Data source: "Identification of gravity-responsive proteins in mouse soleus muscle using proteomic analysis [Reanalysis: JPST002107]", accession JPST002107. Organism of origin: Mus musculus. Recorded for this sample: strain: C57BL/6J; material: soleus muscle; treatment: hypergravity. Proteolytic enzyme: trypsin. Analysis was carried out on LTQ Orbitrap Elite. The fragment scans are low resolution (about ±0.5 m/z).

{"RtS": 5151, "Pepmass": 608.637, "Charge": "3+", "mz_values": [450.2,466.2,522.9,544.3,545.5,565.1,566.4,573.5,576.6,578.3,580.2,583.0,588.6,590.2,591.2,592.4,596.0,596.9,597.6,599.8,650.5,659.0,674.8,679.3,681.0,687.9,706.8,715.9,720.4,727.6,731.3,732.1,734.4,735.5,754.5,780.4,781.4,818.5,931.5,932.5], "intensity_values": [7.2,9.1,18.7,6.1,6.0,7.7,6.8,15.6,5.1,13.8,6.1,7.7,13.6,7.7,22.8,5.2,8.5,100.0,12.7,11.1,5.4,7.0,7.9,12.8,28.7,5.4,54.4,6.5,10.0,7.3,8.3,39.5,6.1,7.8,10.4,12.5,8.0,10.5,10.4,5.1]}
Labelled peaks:
450.2 → y3
578.3 → y4
679.3 → y5
780.4 → y6
818.5 → b6
931.5 → b7
466.2 → b7(2+)
522.9 → b8(2+)
573.5 → b9(2+)
687.9 → b11(2+)
781.4 → y6 M+1
932.5 → b7 M+1
Proposed sequence: K[Carbamyl]QFLEELLTTQC[Carbamidomethyl]DR, unlikely / [Carbamyl]-KQFLEELLTTQC[Carbamidomethyl]DR, unlikely
Too few site-determining ions to place the modification firmly.
Neutral mass: 1822.889 Da